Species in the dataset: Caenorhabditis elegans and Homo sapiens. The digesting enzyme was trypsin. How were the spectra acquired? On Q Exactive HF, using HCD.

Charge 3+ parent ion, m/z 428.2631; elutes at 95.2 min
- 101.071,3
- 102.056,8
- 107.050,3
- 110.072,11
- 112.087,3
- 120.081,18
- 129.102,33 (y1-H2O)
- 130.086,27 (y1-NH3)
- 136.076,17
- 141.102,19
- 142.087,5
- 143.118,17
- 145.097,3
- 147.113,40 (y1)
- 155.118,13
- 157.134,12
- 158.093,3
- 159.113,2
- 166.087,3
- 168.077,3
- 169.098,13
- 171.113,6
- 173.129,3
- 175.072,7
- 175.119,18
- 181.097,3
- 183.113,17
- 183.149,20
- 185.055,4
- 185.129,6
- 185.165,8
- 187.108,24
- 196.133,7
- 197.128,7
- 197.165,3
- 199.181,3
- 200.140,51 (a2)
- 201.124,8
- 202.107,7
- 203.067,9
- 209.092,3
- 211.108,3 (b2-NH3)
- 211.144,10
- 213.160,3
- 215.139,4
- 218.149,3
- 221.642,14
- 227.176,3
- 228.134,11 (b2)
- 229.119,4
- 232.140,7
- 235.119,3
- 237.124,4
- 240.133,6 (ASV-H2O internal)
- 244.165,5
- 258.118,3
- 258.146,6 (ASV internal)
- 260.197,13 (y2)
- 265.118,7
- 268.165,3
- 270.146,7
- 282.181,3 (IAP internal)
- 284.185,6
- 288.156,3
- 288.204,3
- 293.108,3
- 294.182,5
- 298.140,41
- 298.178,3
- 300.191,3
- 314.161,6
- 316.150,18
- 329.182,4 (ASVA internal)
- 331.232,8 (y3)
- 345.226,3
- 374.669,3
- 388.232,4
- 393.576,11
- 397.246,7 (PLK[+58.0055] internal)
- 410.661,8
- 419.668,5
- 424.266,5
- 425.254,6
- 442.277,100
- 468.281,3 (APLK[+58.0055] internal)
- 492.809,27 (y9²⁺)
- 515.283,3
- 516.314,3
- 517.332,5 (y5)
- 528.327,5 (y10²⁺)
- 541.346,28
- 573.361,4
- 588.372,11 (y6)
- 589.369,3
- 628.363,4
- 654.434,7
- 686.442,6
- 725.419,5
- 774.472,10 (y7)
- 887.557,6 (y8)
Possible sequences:
  NIAPLK[+58.0055]ASVAIK	75%
Measured neutral mass: 1281.767 Da